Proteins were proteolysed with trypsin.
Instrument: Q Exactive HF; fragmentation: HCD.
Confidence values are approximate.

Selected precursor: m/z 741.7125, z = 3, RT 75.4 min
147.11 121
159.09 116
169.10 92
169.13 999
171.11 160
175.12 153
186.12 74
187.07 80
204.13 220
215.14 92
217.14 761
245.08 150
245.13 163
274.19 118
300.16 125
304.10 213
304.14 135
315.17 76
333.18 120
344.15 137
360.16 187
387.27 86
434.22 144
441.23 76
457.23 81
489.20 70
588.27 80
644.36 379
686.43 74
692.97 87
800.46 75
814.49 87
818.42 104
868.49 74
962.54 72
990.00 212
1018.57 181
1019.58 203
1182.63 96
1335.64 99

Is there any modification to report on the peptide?
None to report.

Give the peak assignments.
y1 147.11, y2 204.13, y3 333.18, y4 434.22, y6 644.36, y14++ 818.42, y17++ 990.00, b2 245.13, b3 360.16, b4 489.20, b5 588.27, y2-H2O 186.12, y3-H2O 315.17, a2 217.14, int(EG) 187.07, int(TL) 215.14, int(DE) 245.08, int(DEV) 344.15, int(PLTE) 441.23, int(DEVI) 457.23

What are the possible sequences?
LMDEVIEDTRYTLPLTEGK (confident)

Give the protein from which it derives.
Myoferlin (MYOF, F1N3I4), residues 693 to 711.

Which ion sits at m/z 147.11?
That's y1 at m/z 147.11, in other words the last residue (K), charge 1+.